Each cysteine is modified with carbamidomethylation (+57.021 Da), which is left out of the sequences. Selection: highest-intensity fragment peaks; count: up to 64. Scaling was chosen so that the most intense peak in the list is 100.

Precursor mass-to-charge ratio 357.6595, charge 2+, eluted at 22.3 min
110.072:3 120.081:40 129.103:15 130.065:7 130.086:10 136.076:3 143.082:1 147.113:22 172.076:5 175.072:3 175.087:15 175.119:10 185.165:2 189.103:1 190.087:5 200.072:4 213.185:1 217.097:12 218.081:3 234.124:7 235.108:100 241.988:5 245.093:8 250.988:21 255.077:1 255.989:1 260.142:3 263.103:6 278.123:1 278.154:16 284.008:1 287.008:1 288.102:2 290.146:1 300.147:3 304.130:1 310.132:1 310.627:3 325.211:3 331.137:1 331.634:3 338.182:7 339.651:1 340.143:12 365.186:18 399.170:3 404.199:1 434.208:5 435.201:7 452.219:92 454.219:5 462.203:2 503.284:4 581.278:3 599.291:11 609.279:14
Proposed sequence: DFSSMK
Chance of being right: 0.99
Other possibilities: none close
Formula: C30H47N7O11S
Error: -1.4 ppm
Explained intensity: 66%
From protein: Large ribosomal subunit protein uL3 (RPL3, P39023)
Organism: Homo sapiens
Observed mass: 713.304 Da
Order not fixed by the main ion series: none
Ions assigned: 120.08: imm(F), 129.10: y1-18, 130.09: y1-17, 147.11: y1, 175.07: int. SS, 235.11: a2, 245.09: b2-18, 260.14: y2-18, 263.10: b2, 278.15: y2, 300.15: y5^2, 365.19: y3, 434.21: y4-18, 452.22: y4, 581.28: y5-18, 599.29: y5

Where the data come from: The analysed material came from Homo sapiens. The protein sample was treated with trypsin for digestion. Fragmentation was done with HCD.